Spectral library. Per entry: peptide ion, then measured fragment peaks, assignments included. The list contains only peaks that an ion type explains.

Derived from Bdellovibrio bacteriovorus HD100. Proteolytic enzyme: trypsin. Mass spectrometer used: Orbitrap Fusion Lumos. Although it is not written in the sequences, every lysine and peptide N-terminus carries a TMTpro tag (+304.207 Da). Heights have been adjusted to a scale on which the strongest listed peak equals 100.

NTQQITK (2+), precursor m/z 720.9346
230.11|2 = internal-TQ;257.12|2 = internal-QQ
305.21|23 = cleaved tag;358.17|4 = internal-TQQ
391.26|8 = a1;419.26|54 = b1
451.32|58 = y1;471.26|3 = internal-TQQI
492.31|10 = a2;502.29|3 = b2-H2O
520.30|31 = b2;534.36|4 = y2-H2O
552.37|96 = y2;620.37|16 = a3
630.35|6 = b3-H2O;648.36|53 = b3
665.45|55 = y3;711.93|20 = prec-H2O++
712.42|52 = prec-NH3++;748.43|19 = a4
759.39|5 = b4-NH3;776.42|100 = b4
793.51|36 = y4;861.51|17 = a5
871.49|2 = b5-H2O;872.48|4 = b5-NH3
889.50|79 = b5;903.56|3 = y5-H2O
904.54|9 = y5-NH3;921.57|20 = y5
972.54|6 = b6-H2O;973.53|5 = b6-NH3
990.55|43 = b6;1004.61|2 = y6-H2O
1022.62|29 = y6
Confidence: 0.99

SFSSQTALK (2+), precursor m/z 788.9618
305.21|30 = cleaved tag;364.25|11 = a1
392.25|50 = b1;451.32|100 = y1
511.32|10 = a2;539.31|26 = b2
564.40|58 = y2;626.35|32 = b3
635.44|40 = y3;685.38|12 = a4
713.38|16 = b4;736.48|48 = y4
779.96|40 = prec-H2O++;841.44|52 = b5
924.47|13 = b6-H2O;942.49|47 = b6
951.58|19 = y6;995.51|20 = b7-H2O
1013.52|57 = b7;1038.61|27 = y7
1126.60|68 = b8;1185.68|21 = y8
Confidence: 0.99

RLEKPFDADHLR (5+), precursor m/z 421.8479
110.07|50 = immonium H;175.12|34 = y1
213.13|66 = y3++;231.16|9 = b1++
270.65|26 = y4++;288.20|77 = y2
297.16|22 = y5-H2O++;305.21|26 = cleaved tag
306.17|26 = y5++;352.22|27 = b3++
360.15|17 = internal-PFD;379.25|77 = b4+++
418.24|21 = prec-H2O^5;418.45|21 = prec-NH3^5
425.26|95 = y3;498.97|100 = b7+++
522.65|12 = b8+++;540.29|36 = y4
557.37|10 = b2-NH3;559.86|13 = b4-NH3++
560.99|57 = b9+++;611.32|28 = y5
703.44|7 = b3;708.34|11 = y6-H2O
726.35|31 = y6;855.41|7 = y7-H2O
873.42|19 = y7;952.46|4 = y8-H2O
970.47|11 = y8
Confidence: 0.99

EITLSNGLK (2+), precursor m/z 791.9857
305.21|29 = cleaved tag;406.26|20 = a1
434.26|74 = b1;451.32|100 = y1
519.35|8 = a2;547.34|34 = b2
564.40|18 = y2;621.42|30 = y3
630.37|8 = b3-H2O;648.39|44 = b3
735.47|25 = y4;761.47|35 = b4
782.98|16 = prec-H2O++;783.47|19 = prec-NH3++
822.50|41 = y5;848.50|19 = b5
935.58|21 = y6;962.54|19 = b6
1019.57|24 = b7;1036.63|22 = y7
1132.65|19 = b8;1149.71|21 = y8
Confidence: 0.99

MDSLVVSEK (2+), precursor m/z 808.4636
305.21|65 = cleaved tag;436.25|41 = b1
451.32|80 = y1;533.33|25 = y7++
551.28|94 = b2;562.35|44 = y2-H2O
580.36|25 = y2;667.39|91 = y3
751.40|56 = b4;766.46|50 = y4
850.46|100 = b5;949.53|66 = b6
Confidence: 0.99

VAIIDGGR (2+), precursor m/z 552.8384
175.12|30 = y1;259.14|7 = y5++
272.14|10 = y3-NH3;289.16|100 = y3
305.21|25 = cleaved tag;376.29|6 = a1
387.16|9 = y4-NH3;404.28|16 = b1
475.32|15 = b2;588.40|27 = b3
701.39|13 = y7;701.48|6 = b4
816.52|19 = b5
Confidence: 0.95